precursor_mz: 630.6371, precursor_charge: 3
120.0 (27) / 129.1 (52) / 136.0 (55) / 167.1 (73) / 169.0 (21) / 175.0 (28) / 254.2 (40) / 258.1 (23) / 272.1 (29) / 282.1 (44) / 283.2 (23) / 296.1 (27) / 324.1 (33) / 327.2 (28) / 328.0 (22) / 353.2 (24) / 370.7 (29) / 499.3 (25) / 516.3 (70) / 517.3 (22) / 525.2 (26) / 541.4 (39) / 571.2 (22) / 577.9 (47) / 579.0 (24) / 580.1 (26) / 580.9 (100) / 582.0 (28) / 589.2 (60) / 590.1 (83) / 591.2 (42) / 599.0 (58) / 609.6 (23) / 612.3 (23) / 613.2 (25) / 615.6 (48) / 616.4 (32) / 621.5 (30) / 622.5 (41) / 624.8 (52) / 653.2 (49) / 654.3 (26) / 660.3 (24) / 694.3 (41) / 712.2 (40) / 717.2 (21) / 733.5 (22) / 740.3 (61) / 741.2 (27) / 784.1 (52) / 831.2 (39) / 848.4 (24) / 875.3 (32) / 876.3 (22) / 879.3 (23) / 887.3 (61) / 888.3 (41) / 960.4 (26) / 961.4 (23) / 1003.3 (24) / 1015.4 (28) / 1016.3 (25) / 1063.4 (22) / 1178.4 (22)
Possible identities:
#1 H(+57.02)ETSSIYQFSHGVANR (prob. 65%)
#2 (+57.02)-HETSSIYQFSHGVANR (prob. 15%)
#3 HE(+57.02)TSSIYQFSHGVANR (prob. 10%)
Too few site-determining ions to place the modification firmly.
Peak assignments for the leading candidate: 175.0 (y1); 516.3 (y5); 653.2 (y6); 327.2 (y6^2); 740.3 (y7); 370.7 (y7^2); 887.3 (y8); 1015.4 (y9); 1178.4 (y10); 590.1 (y10^2); 733.5 (y13^2); 784.1 (y14^2); 848.4 (y15^2); 324.1 (b2); 599.0 (b5); 712.2 (b6); 875.3 (b7); 1003.3 (b8); 272.1 (y2-NH3); 167.1 (a1); 296.1 (a2); 571.2 (a5); 499.3 (y9-H2O^2 or y5-NH3); 624.8 (p-H2O^3); 120.0 (imm F); 136.0 (imm Y); 517.3 (y5 13C); 654.3 (y6 13C); 741.2 (y7 13C); 876.3 (b7 13C); 888.3 (y8 13C)

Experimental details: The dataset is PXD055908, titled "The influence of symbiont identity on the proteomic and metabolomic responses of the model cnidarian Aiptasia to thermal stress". The sample under study is from Exaiptasia diaphana. Experimental condition: material: host tissue fraction (symbionts removed). Proteins were proteolysed with trypsin. Fragment spectra were generated by HCD and measured on Orbitrap Fusion Lumos. Fragment tolerance: 0.5 m/z.